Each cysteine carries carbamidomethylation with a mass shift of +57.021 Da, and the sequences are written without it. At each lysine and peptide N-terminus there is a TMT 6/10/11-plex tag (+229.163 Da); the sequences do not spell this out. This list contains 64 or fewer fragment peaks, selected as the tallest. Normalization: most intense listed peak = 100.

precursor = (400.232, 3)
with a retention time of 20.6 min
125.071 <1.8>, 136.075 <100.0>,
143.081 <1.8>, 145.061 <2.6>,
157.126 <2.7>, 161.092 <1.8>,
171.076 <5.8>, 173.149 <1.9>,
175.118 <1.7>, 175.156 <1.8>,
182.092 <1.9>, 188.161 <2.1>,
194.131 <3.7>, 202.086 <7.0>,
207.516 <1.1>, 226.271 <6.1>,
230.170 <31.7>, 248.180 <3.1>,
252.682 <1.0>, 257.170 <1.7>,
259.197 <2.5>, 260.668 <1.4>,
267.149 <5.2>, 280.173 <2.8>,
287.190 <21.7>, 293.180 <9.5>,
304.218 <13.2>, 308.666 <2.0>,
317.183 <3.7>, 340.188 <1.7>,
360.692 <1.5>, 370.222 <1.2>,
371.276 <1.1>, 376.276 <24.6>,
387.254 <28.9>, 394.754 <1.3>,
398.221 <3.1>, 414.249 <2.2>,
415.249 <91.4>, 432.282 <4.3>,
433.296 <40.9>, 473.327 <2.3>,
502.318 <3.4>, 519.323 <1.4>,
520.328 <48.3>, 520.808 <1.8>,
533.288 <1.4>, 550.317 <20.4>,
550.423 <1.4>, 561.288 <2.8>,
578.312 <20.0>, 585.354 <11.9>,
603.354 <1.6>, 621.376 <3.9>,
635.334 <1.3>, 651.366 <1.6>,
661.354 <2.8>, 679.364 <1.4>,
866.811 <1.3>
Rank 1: GQYTSGK
Conf.: 0.99
Modified residues: only the fixed ones
Molecular formula: C47[13C]8H89N11[15N]2O16
Cleavages seen: 6 of 6
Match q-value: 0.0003
Species: Homo sapiens
Peaks accounted for: 136.075 -> imm. Y, 145.061 -> int. SG, 230.170 -> whole tag, 259.197 -> a1, 260.668 -> y3^2, 287.190 -> b1, 376.276 -> y1, 387.254 -> a2, 398.221 -> b2-NH3, 415.249 -> b2, 433.296 -> y2, 502.318 -> y3-H2O, 520.328 -> y3, 550.317 -> a3, 561.288 -> b3-NH3, 578.312 -> b3, 621.376 -> y4, 651.366 -> a4, 661.354 -> b4-H2O, 679.364 -> b4

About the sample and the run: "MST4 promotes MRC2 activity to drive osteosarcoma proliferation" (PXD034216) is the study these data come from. This sample is of Homo sapiens origin. Experimental condition: strain: SaOS-2; material: osteosarcoma cells; tmt mix: MST4 overexpression and empty vector control, three replicates each. The sample was digested using trypsin. Which instrument and fragmentation? Orbitrap Fusion and HCD.